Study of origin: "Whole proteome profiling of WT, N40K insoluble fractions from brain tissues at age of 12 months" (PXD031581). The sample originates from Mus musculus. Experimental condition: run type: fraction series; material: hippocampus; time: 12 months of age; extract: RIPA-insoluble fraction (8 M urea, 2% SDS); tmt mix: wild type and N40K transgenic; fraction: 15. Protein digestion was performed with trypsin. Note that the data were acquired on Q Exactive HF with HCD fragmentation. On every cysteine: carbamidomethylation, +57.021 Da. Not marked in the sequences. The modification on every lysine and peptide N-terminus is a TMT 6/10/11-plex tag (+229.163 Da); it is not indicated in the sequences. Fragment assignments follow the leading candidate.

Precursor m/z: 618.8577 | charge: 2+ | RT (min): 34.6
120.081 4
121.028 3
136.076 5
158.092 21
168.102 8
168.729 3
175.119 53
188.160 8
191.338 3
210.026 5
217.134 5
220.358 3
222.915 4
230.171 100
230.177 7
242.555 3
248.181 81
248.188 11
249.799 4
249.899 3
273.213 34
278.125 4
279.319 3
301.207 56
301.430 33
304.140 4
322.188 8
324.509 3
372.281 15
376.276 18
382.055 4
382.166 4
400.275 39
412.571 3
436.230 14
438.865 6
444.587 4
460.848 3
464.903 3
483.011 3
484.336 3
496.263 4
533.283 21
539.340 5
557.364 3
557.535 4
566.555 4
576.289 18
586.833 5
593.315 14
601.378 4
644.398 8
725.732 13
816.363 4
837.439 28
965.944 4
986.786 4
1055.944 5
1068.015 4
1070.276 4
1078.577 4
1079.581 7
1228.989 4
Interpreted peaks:
120.081: immonium F
158.092: y(1)-NH3
175.119: y(1)
230.171: intact tag
273.213: a(1)
301.207: b(1)
372.281: a(2)
400.275: b(2)
496.263: y(4)
576.289: y(5)-NH3
593.315: y(5)
644.398: b(4)
837.439: y(7)
Best candidate: AVPFPPSHR, probability 95%
Modified residues: only the fixed ones
Elemental formula: C55[13C]4H90N15[15N]O13
Calculated mass: 1235.6978 Da
Protein's organism: Mus musculus
Residues the ladder does not order: P3-F4, P6-H8